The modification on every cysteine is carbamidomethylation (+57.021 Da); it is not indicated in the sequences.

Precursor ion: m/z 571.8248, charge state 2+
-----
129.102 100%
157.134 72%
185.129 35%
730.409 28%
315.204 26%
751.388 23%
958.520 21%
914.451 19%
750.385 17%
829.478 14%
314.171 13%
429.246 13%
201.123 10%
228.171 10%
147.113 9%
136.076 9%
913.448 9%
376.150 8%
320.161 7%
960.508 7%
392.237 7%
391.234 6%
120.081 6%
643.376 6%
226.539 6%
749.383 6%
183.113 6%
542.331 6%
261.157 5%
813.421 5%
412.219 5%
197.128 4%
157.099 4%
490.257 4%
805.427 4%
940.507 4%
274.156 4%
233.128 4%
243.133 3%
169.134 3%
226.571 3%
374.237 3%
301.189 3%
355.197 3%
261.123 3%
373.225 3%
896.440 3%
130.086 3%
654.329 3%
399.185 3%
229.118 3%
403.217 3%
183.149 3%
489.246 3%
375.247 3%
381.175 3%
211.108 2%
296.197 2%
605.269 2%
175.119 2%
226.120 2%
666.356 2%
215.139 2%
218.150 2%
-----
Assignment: AIEVSTINPAK - 0.99
Modified residues: none | Elemental formula: C50H87N13O17 | Calculated mass: 1141.6343 Da | Matched intensity: 62% | Species: Fervidobacterium pennivorans | Measured neutral mass: 1141.635 Da
Marked peaks: y1 at 147.113; y2 at 218.150; y3 at 315.204; y4 at 429.246; y5 at 542.331; y6 at 643.376; y7 at 730.409; y8 at 829.478; y9 at 958.520; b2 at 185.129; b3 at 314.171; y1-H2O at 129.102; y1-NH3 at 130.086; y2-NH3 at 201.123; y4-NH3 at 412.219; y9-H2O at 940.507; a2 at 157.134; internal-TI-H2O at 197.128; internal-EV-H2O at 211.108; internal-TI at 215.139; internal-EV at 229.118; internal-IE at 243.133

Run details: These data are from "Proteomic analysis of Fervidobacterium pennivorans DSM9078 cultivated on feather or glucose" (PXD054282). Derived from Fervidobacterium pennivorans DSM 9078. Conditions of this sample: strain: DSM 9078; genome: CP003260. Digestion: trypsin. Instrument of acquisition: Orbitrap Exploris 480.